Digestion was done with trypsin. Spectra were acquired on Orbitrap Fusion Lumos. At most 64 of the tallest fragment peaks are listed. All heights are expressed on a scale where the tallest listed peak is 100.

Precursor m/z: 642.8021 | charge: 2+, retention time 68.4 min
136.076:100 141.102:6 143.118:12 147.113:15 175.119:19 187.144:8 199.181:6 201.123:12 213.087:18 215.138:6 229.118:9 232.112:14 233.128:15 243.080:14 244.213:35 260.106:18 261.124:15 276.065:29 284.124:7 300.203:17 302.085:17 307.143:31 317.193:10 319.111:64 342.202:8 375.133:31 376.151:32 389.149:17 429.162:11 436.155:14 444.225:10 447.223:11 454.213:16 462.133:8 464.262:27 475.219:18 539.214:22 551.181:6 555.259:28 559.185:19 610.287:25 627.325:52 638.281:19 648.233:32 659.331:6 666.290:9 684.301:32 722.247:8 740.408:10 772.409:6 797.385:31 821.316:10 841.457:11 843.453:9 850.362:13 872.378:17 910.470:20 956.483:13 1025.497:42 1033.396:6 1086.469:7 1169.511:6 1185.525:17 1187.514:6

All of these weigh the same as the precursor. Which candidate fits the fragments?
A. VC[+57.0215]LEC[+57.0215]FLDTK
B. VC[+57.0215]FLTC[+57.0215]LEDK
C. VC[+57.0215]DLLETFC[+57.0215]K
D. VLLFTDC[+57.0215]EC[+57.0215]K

Which one? C, VC[+57.0215]DLLETFC[+57.0215]K. Matched b and y ions stand at 4 for A, 4 for B, 11 for C and 3 for D.

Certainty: confident
Peaks accounted for: 1025.497 (y8), 684.301 (y5), 375.133 (b3), 797.385 (y6), 307.143 (y2), 555.259 (y4), 910.470 (y7), 260.106 (b2), 389.149 (internal C[+57.0215]DL), 1185.525 (y9), 454.213 (y3), 147.113 (y1), 232.112 (a2), 447.223 (y7-NH3(2+)), 666.290 (y5-H2O), 342.202 (internal DLL)
Apparently also in the isolation window: KWEPTDDVDTLYFAAR, charge 3, m/z 642.98; its peaks: 175.119 (y1), 317.193 (y3), 444.225 (b3), 464.262 (y4), 627.325 (y5), 740.408 (y6), 841.457 (y7), 872.378 (b7), 956.483 (y8), 1086.469 (b9), 1187.514 (b10)